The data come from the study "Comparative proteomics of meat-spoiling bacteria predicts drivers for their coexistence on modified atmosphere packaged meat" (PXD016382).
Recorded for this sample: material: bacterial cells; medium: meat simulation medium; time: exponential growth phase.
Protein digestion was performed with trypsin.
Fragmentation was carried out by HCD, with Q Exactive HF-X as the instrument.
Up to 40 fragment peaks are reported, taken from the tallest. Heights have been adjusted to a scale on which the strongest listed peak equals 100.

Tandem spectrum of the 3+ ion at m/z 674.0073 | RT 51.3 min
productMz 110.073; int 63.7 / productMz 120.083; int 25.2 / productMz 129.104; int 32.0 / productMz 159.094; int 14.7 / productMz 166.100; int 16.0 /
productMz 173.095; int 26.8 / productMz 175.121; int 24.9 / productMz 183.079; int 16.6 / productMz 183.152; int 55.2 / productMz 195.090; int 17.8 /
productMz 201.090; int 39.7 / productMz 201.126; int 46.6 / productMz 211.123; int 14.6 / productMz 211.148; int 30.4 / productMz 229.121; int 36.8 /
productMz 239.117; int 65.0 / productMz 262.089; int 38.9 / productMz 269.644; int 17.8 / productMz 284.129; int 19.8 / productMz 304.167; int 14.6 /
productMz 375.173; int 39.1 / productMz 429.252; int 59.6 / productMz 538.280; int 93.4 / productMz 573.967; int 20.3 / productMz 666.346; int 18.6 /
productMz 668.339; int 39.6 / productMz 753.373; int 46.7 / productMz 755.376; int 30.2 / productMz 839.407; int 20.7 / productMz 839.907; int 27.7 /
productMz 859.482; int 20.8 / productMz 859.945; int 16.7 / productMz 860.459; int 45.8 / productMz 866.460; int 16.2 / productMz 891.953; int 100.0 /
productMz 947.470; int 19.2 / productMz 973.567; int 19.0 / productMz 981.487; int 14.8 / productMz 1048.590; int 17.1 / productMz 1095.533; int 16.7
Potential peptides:
#1 EATPILNWNDLSQPHER (confidence 90%)
Modifications: none
Formula: C88H134N26O29
Precursor mass error: +9.4 ppm
Bonds covered: 10 of 16
Residues whose order the peaks leave open: E1-A2, P4-W8, P14-H15
Peak annotations: 538.28 = y4 | 110.07 = imm(H) | 753.37 = y6 | 201.09 = b2 | 668.34 = p-NH3+++ | 173.10 = a2 | 175.12 = y1 | 284.13 = b3-H2O | 666.35 = y5 | 269.64 = y4++ | 859.95 = y14++ | 1095.53 = y9 | 183.08 = b2-H2O | 866.46 = y7 | 981.49 = y8 | 159.09 = imm(W) | 304.17 = y2